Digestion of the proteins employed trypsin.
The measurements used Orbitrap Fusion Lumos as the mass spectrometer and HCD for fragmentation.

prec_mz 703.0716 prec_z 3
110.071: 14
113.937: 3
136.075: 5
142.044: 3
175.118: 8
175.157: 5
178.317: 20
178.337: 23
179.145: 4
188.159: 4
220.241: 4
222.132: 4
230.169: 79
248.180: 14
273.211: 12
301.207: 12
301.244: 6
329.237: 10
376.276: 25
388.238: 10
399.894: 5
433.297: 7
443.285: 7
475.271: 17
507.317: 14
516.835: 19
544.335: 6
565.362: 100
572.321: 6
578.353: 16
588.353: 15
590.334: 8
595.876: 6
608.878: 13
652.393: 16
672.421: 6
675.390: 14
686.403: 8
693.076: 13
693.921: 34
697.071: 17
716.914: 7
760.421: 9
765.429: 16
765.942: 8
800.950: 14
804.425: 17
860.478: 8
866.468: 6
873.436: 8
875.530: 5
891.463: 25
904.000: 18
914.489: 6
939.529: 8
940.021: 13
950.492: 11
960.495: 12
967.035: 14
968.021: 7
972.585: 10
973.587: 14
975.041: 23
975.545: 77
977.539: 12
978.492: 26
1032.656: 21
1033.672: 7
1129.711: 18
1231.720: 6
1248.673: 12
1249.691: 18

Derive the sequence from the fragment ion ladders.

The 3+ precursor at m/z 703.0716 corresponds to a neutral mass of 2106.193 Da.

y series, C-terminal end first, starting from the mass of water plus a proton (19.018):
y1 376.276: +357.258 = K(+229.16)
y2 507.317: +131.041 = M
y3 578.353: +71.036 = A
y5 1032.656: +454.303 = a gap that may be K(+229.16) + P (this step gives no order)
y6 1129.711: +97.055 = P
From the final y ion to the whole peptide (MH+): 977.49 = residues not identified by this step

b ions: N-terminus first, starting mass one proton (1.007):
b1 301.207: +300.200 = A with the terminal +229.16
b2 388.238: +87.031 = S
b3 475.271: +87.033 = S
b4 588.353: +113.082 = L/I
b5 675.390: +87.037 = S
b6 804.425: +129.035 = E
b7 891.463: +87.038 = S
b8 978.492: +87.029 = S

Together the steps give [TMT6plex]-ASSLSESSP[gap 454.303]AMK[TMT6plex], with each open stretch written as its mass. L is written for L/I.

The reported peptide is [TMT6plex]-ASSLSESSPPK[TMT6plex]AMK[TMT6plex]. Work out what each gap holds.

- PK[TMT6plex]: calculated 454.311, observed 454.303
Its calculated mass is 2106.196 Da, and the precursor gives 2106.193.

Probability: 99%
Matched peaks: 376.276 y1, 507.317 y2, 578.353 y3, 1032.656 y5, 516.835 y5(2+), 1129.711 y6, 565.362 y6(2+), 608.878 y7(2+), 652.393 y8(2+), 716.914 y9(2+), 760.421 y10(2+), 860.478 y12(2+), 904.000 y13(2+), 301.207 b1, 388.238 b2, 475.271 b3, 588.353 b4, 675.390 b5, 804.425 b6, 891.463 b7, 978.492 b8, 765.429 b11(2+), 800.950 b12(2+), 866.468 b13(2+), 960.495 b8-H2O, 273.211 a1, 950.492 a8, 697.071 parent-H2O(3+), 230.169 intact tag